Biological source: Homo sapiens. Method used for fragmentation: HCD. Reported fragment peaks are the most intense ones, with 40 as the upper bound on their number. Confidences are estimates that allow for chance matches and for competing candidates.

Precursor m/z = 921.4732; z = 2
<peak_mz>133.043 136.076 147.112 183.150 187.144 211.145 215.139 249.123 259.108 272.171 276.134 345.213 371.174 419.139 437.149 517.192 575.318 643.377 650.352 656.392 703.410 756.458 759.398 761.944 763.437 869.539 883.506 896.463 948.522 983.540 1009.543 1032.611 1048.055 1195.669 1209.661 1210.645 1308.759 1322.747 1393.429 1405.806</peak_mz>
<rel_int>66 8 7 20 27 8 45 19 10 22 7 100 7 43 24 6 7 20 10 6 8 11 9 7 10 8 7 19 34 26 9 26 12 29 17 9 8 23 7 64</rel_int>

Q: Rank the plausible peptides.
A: EFC[Carbamidomethyl]PLYYLLNAIPTK
Match probability: 90%

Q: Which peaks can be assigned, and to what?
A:
ion	m/z
immonium C(cam)	133.043
immonium Y	136.076
y1	147.112
int PL-CO	183.150
int PL	211.145
a2	249.123
b2-H2O	259.108
y3	345.213
int C[Carbamidomethyl]PL	371.174
b3-H2O	419.139
b3	437.149
y6	643.377
int PLYYL	650.352
y12^2	703.410
y7	756.458
int PLYYLL	763.437
y8	869.539
y9	1032.611
y10	1195.669
y11	1308.759
y12	1405.806

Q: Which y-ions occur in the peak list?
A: y1, y3, y6, y7, y8, y9, y10, y11 and y12.

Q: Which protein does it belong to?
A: Tectonin beta-propeller repeat-containing protein 2 (TECPR2, O15040), residues 12 to 26.

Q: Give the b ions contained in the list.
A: b3.